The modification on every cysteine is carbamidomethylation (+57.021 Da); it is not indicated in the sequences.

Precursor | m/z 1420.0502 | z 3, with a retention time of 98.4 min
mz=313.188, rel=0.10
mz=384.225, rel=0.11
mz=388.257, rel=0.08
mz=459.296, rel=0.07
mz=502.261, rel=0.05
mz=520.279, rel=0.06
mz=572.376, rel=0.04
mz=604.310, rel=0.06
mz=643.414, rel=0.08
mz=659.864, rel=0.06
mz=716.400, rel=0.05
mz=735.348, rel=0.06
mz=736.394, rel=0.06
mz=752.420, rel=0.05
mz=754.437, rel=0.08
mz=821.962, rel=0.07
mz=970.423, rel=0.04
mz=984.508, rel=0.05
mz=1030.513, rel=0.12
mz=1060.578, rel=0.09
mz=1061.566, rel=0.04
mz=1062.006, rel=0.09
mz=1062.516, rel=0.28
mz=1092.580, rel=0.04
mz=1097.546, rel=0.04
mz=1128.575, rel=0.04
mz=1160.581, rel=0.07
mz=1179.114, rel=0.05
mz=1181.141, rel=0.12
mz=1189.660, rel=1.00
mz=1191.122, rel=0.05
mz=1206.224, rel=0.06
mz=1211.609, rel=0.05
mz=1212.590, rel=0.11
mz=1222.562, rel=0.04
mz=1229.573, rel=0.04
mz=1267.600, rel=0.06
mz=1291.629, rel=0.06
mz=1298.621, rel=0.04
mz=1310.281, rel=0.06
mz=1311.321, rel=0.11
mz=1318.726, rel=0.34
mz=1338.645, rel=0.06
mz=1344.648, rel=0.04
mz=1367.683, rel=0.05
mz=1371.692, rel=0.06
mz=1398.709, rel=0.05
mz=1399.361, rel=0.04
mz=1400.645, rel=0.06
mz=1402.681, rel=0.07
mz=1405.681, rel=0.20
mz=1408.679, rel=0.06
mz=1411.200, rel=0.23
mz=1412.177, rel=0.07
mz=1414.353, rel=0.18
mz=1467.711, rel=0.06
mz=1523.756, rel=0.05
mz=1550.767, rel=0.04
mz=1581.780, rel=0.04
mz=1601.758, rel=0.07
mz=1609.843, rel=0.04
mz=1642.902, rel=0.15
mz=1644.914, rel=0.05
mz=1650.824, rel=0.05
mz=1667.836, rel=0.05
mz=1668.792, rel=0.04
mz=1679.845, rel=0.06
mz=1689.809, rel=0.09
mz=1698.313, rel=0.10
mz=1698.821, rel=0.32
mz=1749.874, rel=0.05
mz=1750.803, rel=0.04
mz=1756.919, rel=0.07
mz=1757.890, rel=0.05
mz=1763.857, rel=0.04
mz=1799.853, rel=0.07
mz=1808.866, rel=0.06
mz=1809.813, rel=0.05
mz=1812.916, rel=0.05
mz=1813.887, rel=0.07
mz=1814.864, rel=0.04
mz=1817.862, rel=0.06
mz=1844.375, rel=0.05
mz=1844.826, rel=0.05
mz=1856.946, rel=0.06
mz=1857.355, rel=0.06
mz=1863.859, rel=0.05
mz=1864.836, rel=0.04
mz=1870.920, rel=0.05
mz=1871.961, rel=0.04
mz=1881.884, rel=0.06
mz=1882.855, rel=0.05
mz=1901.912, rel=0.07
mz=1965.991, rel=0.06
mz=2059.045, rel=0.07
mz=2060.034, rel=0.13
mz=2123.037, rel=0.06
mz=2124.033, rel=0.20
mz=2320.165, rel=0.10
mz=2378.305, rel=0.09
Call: AIQAYGMKPHDIFEANDLFENGNM(ox)TQVQTTLVALAGLAK with a sodium ion in place of a proton (+21.982 Da); the site is not settled
P(correct): 40%
Alternative assignments: anything else - 60%
Neutral mass: 4257.129 Da
Fragment annotation:
388.257,y4
459.296,y5
572.376,y6
643.414,y7
1179.114,y22(2+)
1523.756,y28(2+)
1698.313,y31(2+)
313.188,b3
384.225,b4
604.310,b6
735.348,b7
1097.546,b10
1212.590,b11
1601.758,b14
1901.912,b17
1642.902,y16-H2O
821.962,y16-H2O(2+)
1689.809,y31-NH3(2+)
1799.853,b32-NH3(2+)
1398.709,prec-CH4SO(3+)
1414.353,prec-NH3(3+)
1698.821,y31(2+) isotope

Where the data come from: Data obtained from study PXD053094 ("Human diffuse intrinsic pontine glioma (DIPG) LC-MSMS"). The sample was obtained from Homo sapiens. Experimental condition: material: anti-Flag immunoprecipitate from whole-cell lysate; extract: Flag affinity pull-down, SDS-PAGE gel bands. Proteolysis was carried out with trypsin. Mass spectrometer: Q Exactive HF. Fragmentation method: HCD.